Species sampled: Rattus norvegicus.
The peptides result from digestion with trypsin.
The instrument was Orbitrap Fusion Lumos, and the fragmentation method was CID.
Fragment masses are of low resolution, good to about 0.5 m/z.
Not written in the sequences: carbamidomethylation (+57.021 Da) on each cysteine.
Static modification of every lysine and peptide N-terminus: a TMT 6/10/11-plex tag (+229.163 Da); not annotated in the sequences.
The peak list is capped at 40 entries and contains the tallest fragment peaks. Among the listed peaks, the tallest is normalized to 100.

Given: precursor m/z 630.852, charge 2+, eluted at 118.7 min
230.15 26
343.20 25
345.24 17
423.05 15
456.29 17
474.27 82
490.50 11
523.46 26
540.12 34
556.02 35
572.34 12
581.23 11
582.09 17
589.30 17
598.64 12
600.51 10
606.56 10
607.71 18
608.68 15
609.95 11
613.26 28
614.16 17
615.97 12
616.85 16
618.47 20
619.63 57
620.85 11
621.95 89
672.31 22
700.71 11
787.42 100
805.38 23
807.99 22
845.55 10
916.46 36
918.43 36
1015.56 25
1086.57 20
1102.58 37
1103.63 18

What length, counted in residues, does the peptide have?
Residues: 9.

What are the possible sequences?
1. LLSEDEVAR	very high

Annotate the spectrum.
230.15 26 ?
343.20 25 b1
345.24 17 y3
423.05 15 ?
456.29 17 b2
474.27 82 y4
490.50 11 ?
523.46 26 ?
540.12 34 ?
556.02 35 ?
572.34 12 ?
581.23 11 ?
582.09 17 ?
589.30 17 y5
598.64 12 ?
600.51 10 ?
606.56 10 ?
607.71 18 ?
608.68 15 ?
609.95 11 ?
613.26 28 ?
614.16 17 ?
615.97 12 ?
616.85 16 ?
618.47 20 ?
619.63 57 ?
620.85 11 ?
621.95 89 prec-18^2
672.31 22 b4
700.71 11 ?
787.42 100 b5
805.38 23 y7
807.99 22 ?
845.55 10 ?
916.46 36 b6
918.43 36 y8
1015.56 25 b7
1086.57 20 b8
1102.58 37 ?
1103.63 18 ?

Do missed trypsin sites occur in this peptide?
No missed cleavages.

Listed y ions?
y3, y4, y5, y7 and y8.